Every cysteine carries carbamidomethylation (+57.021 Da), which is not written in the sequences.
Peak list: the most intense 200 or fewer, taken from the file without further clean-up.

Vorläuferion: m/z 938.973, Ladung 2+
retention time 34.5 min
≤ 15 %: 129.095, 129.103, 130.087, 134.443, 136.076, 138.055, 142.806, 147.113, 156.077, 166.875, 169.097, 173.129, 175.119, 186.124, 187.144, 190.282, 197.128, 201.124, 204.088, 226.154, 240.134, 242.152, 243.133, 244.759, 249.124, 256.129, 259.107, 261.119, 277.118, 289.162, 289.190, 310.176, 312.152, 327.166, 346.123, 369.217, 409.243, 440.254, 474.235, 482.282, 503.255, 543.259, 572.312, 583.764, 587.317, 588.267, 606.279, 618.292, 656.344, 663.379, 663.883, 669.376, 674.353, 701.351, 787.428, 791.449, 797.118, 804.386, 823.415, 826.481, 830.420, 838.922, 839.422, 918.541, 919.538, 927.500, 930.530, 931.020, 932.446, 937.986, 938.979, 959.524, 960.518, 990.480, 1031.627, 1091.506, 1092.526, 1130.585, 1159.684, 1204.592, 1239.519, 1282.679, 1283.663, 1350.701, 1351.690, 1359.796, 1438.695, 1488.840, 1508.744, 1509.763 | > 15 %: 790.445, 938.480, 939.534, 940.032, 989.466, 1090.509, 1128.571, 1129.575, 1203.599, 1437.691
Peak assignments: [(175.119, "y1 +R"), (289.162, "y3 +GG"), (503.255, "y5 +VD"), (618.292, "y6 +D"), (804.386, "y8 +SV"), (932.446, "y9 +Q"), (989.466, "y10 +G"), (1090.509, "y11 +T"), (1203.599, "y12 +I"), (1437.691, "y14 +SF"), (1508.744, "y15 +A"), (838.922, "y17 2+ +PA"), (201.124, "b2 +LS"), (369.217, "b4 +PA"), (440.254, "b5 +A"), (674.353, "b7 +SF"), (787.428, "b8 +I"), (830.420, "y17-NH3 2+"), (656.344, "b7-H2O"), (927.500, "b10-H2O"), (173.129, "a2"), (938.979, "prec 2+"), (240.134, "internal-PAA"), (256.129, "internal-SPA"), (327.166, "internal-SPAA"), (474.235, "internal-PAASF"), (587.317, "internal-PAASFI"), (839.422, "y17 2+ iso1"), (1091.506, "y11 iso1"), (1204.592, "y12 iso1"), (1438.695, "y14 iso1")]
Potential peptides:
1. LSPAASFITGQSVDVDGGR - 99%
Chemical formula: C80H129N23O29
Intensity explained: 36%
Backbone bonds with an ion: 12 of 18
Protein match: Peroxisomal trans-2-enoyl-CoA reductase (PECR, Q9BY49)
Neutral mass: 1875.931 Da

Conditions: The sample is from Homo sapiens. The sample: run type: fraction series; strain: Hep3B; material: cells; health: hepatocellular carcinoma; method: Q Exactive, data-dependent LC-MS/MS; fraction: fraction 10. The spectra were recorded with HCD fragmentation.